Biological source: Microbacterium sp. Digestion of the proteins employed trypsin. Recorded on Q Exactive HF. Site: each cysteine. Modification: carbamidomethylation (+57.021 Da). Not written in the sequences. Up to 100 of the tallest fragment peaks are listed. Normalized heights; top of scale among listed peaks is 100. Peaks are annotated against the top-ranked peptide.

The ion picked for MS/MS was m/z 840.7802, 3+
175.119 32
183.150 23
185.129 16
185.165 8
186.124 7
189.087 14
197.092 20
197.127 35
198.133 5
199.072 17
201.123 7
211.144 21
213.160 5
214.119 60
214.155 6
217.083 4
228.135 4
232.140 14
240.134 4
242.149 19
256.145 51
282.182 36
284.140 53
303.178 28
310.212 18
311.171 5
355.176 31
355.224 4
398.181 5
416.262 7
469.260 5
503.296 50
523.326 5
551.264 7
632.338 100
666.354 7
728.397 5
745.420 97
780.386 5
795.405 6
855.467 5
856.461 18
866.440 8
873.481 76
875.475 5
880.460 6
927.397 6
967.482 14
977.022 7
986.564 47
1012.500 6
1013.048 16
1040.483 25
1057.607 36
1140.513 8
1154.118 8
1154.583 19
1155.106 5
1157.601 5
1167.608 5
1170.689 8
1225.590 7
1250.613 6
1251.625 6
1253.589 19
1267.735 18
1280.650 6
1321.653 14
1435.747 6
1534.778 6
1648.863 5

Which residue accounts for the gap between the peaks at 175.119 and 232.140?
Gap of 57.021 observed, consistent with residue mass 57.021 for glycine (G).

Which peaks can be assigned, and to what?
y1 175.119; internal LP-CO 183.150; internal LA 185.129; a2 186.124; internal ES-CO 189.087; b2-NH3 197.092; internal ES-H2O 199.072; internal SI 201.123; internal LP 211.144; b2 214.119; internal LQ-CO 214.155; internal ES 217.083; y2 232.140; internal LQ 242.149; internal PW-CO 256.145; internal PLA 282.182; internal PW 284.140; y3 303.178; b3 311.171; internal PWA 355.176; internal NPW 398.181; y4 416.262; y5 503.296; internal PLALQ 523.326; b5-NH3 551.264; y6 632.338; y7-NH3 728.397; y7 745.420; y8-H2O 855.467; y8-NH3 856.461; y8 873.481; y16-NH3²⁺ 875.475; y18²⁺ 977.022; y9 986.564; y10 1057.607; b10 1140.513; y21²⁺ 1154.118; y11 1170.689; b11 1253.589; y12 1267.735; b14 1534.778

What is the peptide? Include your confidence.
VNPWAGEDRDLPLALQIESIAGR (firm)

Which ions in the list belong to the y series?
y1, y2, y3, y4, y5, y6, y7, y8, y9, y10, y11, y12, y18 and y21.

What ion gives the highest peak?
m/z 632.338, ion y6, the last 6 residues (ESIAGR), charge 1+.